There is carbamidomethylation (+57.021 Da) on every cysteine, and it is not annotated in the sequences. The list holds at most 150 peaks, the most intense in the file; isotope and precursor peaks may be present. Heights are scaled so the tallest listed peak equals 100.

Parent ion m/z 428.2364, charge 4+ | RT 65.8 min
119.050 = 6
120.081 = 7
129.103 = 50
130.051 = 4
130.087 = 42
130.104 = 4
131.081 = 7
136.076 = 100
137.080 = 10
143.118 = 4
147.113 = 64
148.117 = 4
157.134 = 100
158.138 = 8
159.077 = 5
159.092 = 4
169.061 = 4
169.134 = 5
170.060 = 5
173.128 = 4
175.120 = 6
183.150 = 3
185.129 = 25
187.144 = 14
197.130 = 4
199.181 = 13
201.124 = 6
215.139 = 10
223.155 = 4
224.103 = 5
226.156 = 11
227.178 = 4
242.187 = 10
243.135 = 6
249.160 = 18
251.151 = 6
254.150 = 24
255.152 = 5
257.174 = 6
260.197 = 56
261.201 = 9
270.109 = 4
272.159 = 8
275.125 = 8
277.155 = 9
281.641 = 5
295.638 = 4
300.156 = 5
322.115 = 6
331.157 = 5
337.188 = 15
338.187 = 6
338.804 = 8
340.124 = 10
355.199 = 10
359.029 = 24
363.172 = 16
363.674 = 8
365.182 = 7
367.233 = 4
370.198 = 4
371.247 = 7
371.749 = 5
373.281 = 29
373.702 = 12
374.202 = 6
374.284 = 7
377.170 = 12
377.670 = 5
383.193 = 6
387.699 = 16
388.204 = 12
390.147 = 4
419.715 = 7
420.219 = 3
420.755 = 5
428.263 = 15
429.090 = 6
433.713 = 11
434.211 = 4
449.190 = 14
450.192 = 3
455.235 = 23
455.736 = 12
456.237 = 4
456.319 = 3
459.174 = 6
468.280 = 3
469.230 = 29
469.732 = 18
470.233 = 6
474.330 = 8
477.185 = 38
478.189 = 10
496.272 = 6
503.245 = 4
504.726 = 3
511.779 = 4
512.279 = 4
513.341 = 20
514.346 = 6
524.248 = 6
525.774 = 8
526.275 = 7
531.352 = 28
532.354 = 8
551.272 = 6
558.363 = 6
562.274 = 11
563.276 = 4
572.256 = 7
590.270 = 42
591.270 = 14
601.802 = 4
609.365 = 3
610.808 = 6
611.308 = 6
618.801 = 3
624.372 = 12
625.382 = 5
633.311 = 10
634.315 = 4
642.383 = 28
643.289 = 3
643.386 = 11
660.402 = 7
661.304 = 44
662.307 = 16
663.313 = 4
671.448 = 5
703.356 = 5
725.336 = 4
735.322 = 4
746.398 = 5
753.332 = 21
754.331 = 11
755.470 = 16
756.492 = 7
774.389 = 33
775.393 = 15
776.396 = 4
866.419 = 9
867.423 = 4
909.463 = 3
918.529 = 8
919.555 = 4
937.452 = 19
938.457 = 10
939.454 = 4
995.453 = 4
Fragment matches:
129.10,y1-H2O
130.09,y1-NH3
130.10,y1-H2O M+1
131.08,internal GT-CO
136.08,imm(Y)
137.08,imm(Y) M+1
147.11,y1
148.12,y1 M+1
157.13,a2
158.14,a2 M+1
159.08,internal GT
173.13,internal LS-CO
185.13,b2
187.14,y3(2+)
197.13,internal TL-H2O
199.18,internal LL-CO
201.12,internal LS
215.14,internal TL
223.16,internal HI-CO
227.18,internal LL
242.19,y2-H2O
243.14,internal LE
249.16,internal IY-CO
251.15,internal HI
254.15,b3-H2O
255.15,b3-H2O M+1
257.17,y5-H2O(2+)
260.20,y2
261.20,y2 M+1
272.16,b3
275.13,internal HH
277.16,internal IY
300.16,internal LEG
322.12,internal SDH-H2O
331.16,b6(2+)
340.12,internal SDH
373.28,y3
374.28,y3 M+1
387.70,b7(2+)
388.20,b7(2+) M+1
456.32,y4-H2O
469.23,b8(2+)
469.73,b8(2+) M+1
470.23,b8(2+) M+2
474.33,y4
477.19,internal SDHH
478.19,internal SDHH M+1
513.34,y5-H2O
514.35,y5-H2O M+1
524.25,b5
525.77,b9(2+)
526.28,b9(2+) M+1
531.35,y5
532.35,y5 M+1
551.27,internal HHIY
618.80,b11(2+)
633.31,a6
634.32,a6 M+1
642.38,y6-H2O
643.39,y6-H2O M+1
661.30,b6
662.31,b6 M+1
663.31,b6 M+2
746.40,a7
755.47,y7-H2O
774.39,b7
775.39,b7 M+1
776.40,b7 M+2
909.46,a8
918.53,y8-H2O
937.45,b8
938.46,b8 M+1
939.45,b8 M+2
Best candidate: ALSDHHIYLEGTLLK
Match probability: 99%
PTMs: none
Elemental formula: C78H124N20O23
Error: +1.0 ppm
Intensity explained: 67%
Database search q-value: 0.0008
Source protein: Fructose-bisphosphate aldolase A (ALDOA, P04075)
Taxon: Homo sapiens
Stretches of unproven order: A1-L2, D4-H5

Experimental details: The sample was taken from Homo sapiens. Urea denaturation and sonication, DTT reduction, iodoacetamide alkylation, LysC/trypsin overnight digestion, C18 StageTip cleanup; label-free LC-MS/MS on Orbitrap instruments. Proteolysis: trypsin. Fragmentation | HCD.